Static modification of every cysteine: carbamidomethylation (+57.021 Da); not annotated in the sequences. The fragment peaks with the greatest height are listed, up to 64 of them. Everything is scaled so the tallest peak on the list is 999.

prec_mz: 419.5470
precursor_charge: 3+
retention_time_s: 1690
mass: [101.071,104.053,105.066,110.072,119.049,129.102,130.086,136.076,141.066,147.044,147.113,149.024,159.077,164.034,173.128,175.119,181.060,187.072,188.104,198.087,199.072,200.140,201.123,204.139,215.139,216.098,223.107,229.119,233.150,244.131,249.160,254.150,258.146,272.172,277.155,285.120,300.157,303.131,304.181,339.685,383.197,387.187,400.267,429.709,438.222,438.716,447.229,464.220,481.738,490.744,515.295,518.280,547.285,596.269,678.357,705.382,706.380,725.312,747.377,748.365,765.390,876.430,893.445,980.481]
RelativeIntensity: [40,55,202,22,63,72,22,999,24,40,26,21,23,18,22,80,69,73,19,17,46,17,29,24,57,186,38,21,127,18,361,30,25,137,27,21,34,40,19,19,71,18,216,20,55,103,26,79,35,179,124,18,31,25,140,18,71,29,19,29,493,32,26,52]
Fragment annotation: 175.119 [y1+ +R], 272.172 [y2+ +P], 400.267 [y3+ +K], 515.295 [y4+ +D], 678.357 [y5+ +Y], 339.685 [y5++], 765.390 [y6+ +S], 383.197 [y6++], 893.445 [y7+ +Q], 447.229 [y7++], 980.481 [y8+ +S], 490.744 [y8++], 547.285 [y9++ +I], 277.155 [b2+ +YI], 747.377 [y6-H2O+], 748.365 [y6-NH3+], 876.430 [y7-NH3+], 438.222 [y7-H2O++], 438.716 [y7-NH3++], 481.738 [y8-H2O++], 725.312 [b6-NH3+], 249.160 [a2+], 173.128 [internal-IS-CO], 188.104 [internal-SQ-CO], 198.087 [internal-SQ-H2O], 201.123 [internal-IS], 216.098 [internal-SQ], 244.131 [internal-DK], 285.120 [internal-SQS-H2O], 303.131 [internal-SQS], 101.071 [imm. Q], 136.076 [imm. Y]
Peptide call: YISQSYDKPR - almost certain, 99%
Cleavages seen: 9 of 9

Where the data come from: The enzyme used for digestion was trypsin. Acquisition details: instrument Q Exactive, fragmentation HCD.